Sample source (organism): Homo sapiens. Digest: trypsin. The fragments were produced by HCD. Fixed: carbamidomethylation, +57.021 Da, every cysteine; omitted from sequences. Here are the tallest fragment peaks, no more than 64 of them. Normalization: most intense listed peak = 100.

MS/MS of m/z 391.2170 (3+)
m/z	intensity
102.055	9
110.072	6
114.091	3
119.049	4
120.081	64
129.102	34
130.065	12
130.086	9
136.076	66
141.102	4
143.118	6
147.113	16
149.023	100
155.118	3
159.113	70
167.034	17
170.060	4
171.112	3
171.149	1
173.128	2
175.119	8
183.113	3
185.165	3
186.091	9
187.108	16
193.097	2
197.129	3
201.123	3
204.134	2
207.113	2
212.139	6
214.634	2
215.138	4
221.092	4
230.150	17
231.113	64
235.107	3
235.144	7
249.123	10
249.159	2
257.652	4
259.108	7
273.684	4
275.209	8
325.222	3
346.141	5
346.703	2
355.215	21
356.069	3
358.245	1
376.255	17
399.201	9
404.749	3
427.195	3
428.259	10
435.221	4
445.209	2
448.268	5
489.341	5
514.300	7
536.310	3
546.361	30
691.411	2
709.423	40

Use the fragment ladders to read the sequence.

A precursor at m/z 391.2170 with charge 3+ means a neutral mass of 1170.629 Da.

y ladder, starting at 19.018 for water plus a proton, read from the C-terminus:
y1 147.113: +128.095 = K
y2 275.209: +128.096 = K
y3 376.255: +101.046 = T
y4 489.341: +113.086 = L/I
y5 546.361: +57.020 = G
y6 709.423: +163.062 = Y
Gap between the last y ion and the whole peptide (MH+): 462.21 = an unread stretch

Combined: <462.21>YGLTKK. These steps give only the mass of each gap. Any L could be I.

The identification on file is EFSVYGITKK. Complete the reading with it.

The gap of 462.21 is EFSV, calculated 462.211.
The peptide's calculated mass is 1170.628 Da.

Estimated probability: 99%
Interpreted peaks: 102.055 -> a1, 120.081 -> immonium F, 129.102 -> y1-H2O, 130.086 -> y1-NH3, 136.076 -> immonium Y, 143.118 -> GI-CO internal, 147.113 -> y1, 159.113 -> SV-CO internal, 171.112 -> GI internal, 187.108 -> SV internal, 193.097 -> YG-CO internal, 197.129 -> IT-H2O internal, 207.113 -> FS-CO internal, 212.139 -> TK-H2O internal, 215.138 -> IT internal, 221.092 -> YG internal, 230.150 -> TK internal, 235.107 -> FS internal, 249.123 -> a2, 259.108 -> b2-H2O, 273.684 -> y5²⁺, 275.209 -> y2, 346.141 -> b3-H2O, 346.703 -> y6-NH3²⁺, 355.215 -> y6²⁺, 358.245 -> y3-H2O, 376.255 -> y3, 404.749 -> y7²⁺, 435.221 -> YGIT internal, 445.209 -> b4-H2O, 448.268 -> y8²⁺, 489.341 -> y4, 546.361 -> y5, 691.411 -> y6-H2O, 709.423 -> y6